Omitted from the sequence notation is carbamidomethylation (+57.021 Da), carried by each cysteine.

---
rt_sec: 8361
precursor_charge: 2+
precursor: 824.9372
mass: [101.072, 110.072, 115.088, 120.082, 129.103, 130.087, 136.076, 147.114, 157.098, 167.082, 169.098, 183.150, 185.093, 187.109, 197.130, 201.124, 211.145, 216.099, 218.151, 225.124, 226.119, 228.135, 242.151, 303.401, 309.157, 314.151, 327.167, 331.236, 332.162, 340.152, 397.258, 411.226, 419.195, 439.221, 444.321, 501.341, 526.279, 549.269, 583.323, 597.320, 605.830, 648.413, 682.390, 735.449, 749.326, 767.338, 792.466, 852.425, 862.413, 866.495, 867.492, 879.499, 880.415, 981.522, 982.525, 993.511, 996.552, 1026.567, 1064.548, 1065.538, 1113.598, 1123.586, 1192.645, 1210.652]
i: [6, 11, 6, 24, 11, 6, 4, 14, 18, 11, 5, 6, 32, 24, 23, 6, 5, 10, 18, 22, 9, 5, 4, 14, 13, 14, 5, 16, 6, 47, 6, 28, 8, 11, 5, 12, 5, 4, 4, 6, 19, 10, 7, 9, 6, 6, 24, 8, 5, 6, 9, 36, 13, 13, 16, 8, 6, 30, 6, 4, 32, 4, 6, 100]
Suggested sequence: [Gln->pyro-Glu]-QIDVPSFSGSFGILAK
How sure: 99%
Modifications: cyclisation to pyroglutamate on the N-terminus
Elemental formula: C77H117N17O23
Monoisotopic mass: 1647.8508 Da
Precursor error: +5.5 ppm
Bonds covered: 14 of 15
Organism: Drosophila melanogaster
Measured neutral mass: 1647.860 Da
Stretches of unproven order: Q1-I2
Fragment annotation: {"Imm-Q": 101.072, "Imm-F": 120.082, "y1-18": 129.103, "y1-17": 130.087, "y1": 147.114, "PS-28 internal": 157.098, "PS-18 internal": 167.082, "PS internal": 185.093, "a2": 197.130, "y2-17": 201.124, "y2": 218.151, "b2": 225.124, "PSF-18 internal": 314.151, "y3": 331.236, "PSF internal": 332.162, "b3": 340.152, "a4": 411.226, "PSFS internal": 419.195, "b4": 439.221, "y4": 444.321, "y5": 501.341, "y12-17^2+": 597.320, "y12^2+": 605.830, "y6": 648.413, "y7": 735.449, "y8": 792.466, "y9": 879.499, "y10": 1026.567, "y11": 1113.598, "y12-18": 1192.645, "y12": 1210.652}

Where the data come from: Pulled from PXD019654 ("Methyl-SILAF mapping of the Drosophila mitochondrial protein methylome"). Organism(s): Drosophila melanogaster. The protein sample was treated with trypsin for digestion. Fragmented by HCD.